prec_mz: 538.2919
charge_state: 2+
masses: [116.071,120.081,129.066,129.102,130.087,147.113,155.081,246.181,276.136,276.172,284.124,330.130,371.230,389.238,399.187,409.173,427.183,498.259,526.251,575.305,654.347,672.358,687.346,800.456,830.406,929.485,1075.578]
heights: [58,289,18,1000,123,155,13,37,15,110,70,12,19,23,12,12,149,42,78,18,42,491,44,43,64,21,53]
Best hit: AGFKPGEE(me)VK
Conf.: 0.90
Elemental formula: C49H78N12O15; Precursor error: -1.6 ppm; Intensity explained: 95%; Cleavages seen: 7 of 9; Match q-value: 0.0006; From protein: Enolase (eno, P37869); Precursor neutral mass: 1074.569 Da
Fragment assignments: 129.102: y(1)-18, 672.358: y(6), 120.081: imm(F), 147.113: y(1), 427.183: int(PGEE(me)), 130.087: y(1)-17, 276.172: int(FK), 526.251: int(PGEE(me)V), 284.124: int(PGE), 830.406: b(8), 1075.578: parent, 687.346: b(7), 800.456: y(7), 654.347: y(6)-18, 246.181: y(2), 389.238: y(3), 371.230: y(3)-18, 575.305: y(5), 129.066: b(2), 276.136: b(3), 155.081: int(PG), 330.130: int(GEE(me))

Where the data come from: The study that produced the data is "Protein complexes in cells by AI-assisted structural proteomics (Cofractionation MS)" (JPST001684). Source species: Bacillus subtilis subsp. subtilis str. 168. Protease: trypsin. The mass spectrometer used for acquisition was Q Exactive.